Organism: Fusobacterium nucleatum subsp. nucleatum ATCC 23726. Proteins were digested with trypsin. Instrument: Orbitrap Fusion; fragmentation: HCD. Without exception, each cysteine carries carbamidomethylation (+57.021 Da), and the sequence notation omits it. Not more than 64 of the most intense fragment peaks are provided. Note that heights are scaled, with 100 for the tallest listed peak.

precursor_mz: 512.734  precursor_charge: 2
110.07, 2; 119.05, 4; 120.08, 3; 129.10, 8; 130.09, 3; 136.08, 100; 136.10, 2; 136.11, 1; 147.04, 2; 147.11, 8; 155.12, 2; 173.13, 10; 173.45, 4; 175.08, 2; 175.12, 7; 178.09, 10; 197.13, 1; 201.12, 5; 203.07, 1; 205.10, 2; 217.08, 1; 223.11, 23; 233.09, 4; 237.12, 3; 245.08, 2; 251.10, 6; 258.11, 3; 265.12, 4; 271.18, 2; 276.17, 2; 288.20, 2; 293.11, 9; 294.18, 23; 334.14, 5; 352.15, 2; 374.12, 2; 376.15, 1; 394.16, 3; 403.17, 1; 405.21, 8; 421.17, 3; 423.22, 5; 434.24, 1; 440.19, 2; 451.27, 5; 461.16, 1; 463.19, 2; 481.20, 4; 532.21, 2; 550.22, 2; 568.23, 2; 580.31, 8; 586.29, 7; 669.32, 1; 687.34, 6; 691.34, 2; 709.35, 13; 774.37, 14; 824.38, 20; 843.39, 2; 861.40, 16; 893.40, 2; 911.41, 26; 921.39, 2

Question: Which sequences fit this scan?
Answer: YSSTYEFK
Confidence in the match: 0.99

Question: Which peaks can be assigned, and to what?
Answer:
y1 +K 147.11
y2 +F 294.18
y3 +E 423.22
y4 +Y 586.29
y5 +T 687.34
y6 +S 774.37
y7 +S 861.40
b2 +YS 251.10
y1-H2O 129.10
y1-NH3 130.09
y2-H2O 276.17
y3-H2O 405.21
y5-H2O 669.32
y7-H2O 843.39
b2-H2O 233.09
b4-H2O 421.17
a2 223.11
TY-CO internal 237.12
TY internal 265.12
YE internal 293.11
STY-H2O internal 334.14
STY internal 352.15
TYE-H2O internal 376.15
TYE internal 394.16
STYE internal 481.20
Imm-F 120.08
Imm-Y 136.08

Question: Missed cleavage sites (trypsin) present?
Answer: No missed sites.

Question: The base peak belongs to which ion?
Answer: The signal at m/z 136.08 is annotated Imm-Y: the immonium ion of tyrosine.